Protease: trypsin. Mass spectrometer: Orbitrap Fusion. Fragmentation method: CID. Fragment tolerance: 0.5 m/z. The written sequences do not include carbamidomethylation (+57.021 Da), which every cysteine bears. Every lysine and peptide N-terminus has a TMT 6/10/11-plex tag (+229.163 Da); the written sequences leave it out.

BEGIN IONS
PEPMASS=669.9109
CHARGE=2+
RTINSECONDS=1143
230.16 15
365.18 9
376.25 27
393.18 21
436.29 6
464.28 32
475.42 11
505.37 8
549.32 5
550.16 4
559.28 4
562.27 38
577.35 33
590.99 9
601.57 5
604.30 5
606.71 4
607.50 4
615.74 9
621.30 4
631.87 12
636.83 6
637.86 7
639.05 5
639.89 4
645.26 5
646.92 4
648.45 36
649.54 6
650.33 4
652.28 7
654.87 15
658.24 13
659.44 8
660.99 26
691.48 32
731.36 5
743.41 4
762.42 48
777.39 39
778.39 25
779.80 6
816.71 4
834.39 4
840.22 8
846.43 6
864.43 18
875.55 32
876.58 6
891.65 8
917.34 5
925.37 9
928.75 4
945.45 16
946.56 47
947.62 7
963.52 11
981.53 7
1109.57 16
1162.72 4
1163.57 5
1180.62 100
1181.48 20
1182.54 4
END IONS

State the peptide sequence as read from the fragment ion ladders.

The precursor m/z of 669.9109 at charge 2+ translates to a neutral mass of 1337.807 Da.

We read the y series from the C-terminus, starting from water plus a proton (19.018):
y1 376.25: +357.23 = K(+229.16)
y2 475.42: +99.17 = V
y3 562.27: +86.85 = S
y4 691.48: +129.21 = E
y5 762.42: +70.94 = A
y6 875.55: +113.13 = L/I
y7 946.56: +71.01 = A
Going from the last y ion to the whole peptide (MH+): 392.25 = Y with the terminal +229.16

b series read N-terminus first; origin at a proton (1.007):
b1 393.18: +392.17 = Y with the terminal +229.16
b2 464.28: +71.10 = A
b3 577.35: +113.07 = L/I
b4 648.45: +71.10 = A
b5 777.39: +128.94 = E
b6 864.43: +87.04 = S
b7 963.52: +99.09 = V
Interval from the last b ion to the full peptide (MH+ less H2O): 357.28 = K(+229.16)

The match is the peptide YALAESVK. Its calculated mass is 1337.796 Da. The steps do not tell L from I, so the letters chosen there are not shown by the ladders.

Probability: 99%
Marked peaks: 365.18 a(1), 376.25 y(1), 393.18 b(1), 436.29 a(2), 464.28 b(2), 475.42 y(2), 549.32 a(3), 559.28 b(3)-H2O, 562.27 y(3), 577.35 b(3), 648.45 b(4), 649.54 b(4) M+1, 660.99 parent-H2O(2+), 691.48 y(4), 762.42 y(5), 777.39 b(5), 778.39 b(5) M+1, 846.43 b(6)-H2O, 864.43 b(6), 875.55 y(6), 876.58 y(6) M+1, 945.45 b(7)-H2O, 946.56 y(7), 947.62 y(7) M+1, 963.52 b(7)